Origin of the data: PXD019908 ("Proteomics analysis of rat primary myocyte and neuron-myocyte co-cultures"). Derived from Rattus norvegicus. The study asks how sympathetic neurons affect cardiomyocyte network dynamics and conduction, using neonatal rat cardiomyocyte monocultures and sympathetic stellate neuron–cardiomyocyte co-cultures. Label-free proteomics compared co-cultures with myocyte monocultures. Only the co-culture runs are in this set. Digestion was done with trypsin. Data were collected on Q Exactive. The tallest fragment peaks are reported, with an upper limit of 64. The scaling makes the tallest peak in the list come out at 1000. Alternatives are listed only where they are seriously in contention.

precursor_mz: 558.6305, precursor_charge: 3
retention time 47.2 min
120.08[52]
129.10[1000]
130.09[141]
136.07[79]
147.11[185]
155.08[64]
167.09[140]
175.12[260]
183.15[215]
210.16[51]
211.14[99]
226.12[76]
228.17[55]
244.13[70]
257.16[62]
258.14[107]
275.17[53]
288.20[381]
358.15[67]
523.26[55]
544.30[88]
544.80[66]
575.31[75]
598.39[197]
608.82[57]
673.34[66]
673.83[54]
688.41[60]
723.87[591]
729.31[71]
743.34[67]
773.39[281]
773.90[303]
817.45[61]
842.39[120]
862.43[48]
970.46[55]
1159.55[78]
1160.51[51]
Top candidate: KVTEENRELASELR [secure, 99%]
Modifications: none
Chemical formula: C69H120N22O26
Calculated mass: 1672.8744 Da
Cleavages seen: 10 of 13
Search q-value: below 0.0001
Stretches of unproven order: N6-R7, A10-E12
Peak labels:
723.87: y12(2+)
288.20: y2
773.39: y13(2+)
175.12: y1
211.14: b2-NH3
544.30: y9(2+)
575.31: y5
244.13: y4-NH3(2+)
673.34: y11(2+)
817.45: y7
688.41: y6
608.82: y10(2+)
228.17: b2
210.16: b2-H2O